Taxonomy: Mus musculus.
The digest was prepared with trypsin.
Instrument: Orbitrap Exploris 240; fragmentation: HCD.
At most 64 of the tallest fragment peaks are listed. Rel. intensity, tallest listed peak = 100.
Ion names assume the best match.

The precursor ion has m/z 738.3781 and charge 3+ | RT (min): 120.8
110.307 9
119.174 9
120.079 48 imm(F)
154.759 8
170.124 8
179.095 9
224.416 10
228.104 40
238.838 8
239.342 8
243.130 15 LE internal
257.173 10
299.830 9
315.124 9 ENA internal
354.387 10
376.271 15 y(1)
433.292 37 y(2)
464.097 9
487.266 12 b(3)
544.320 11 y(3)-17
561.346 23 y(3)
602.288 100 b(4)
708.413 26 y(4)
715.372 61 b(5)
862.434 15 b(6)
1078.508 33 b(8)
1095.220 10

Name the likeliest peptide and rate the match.
1. [TMT6plex]-DAADLFTDLENAFQGK[TMT6plex] (prob. 99%)

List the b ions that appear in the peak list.
b3, b4, b5, b6 and b8.

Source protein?
Gamma-tubulin complex component 3 (Tubgcp3, P58854), residues 516 to 531 (shared; other genes: 1).

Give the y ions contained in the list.
y1, y2, y3 and y4.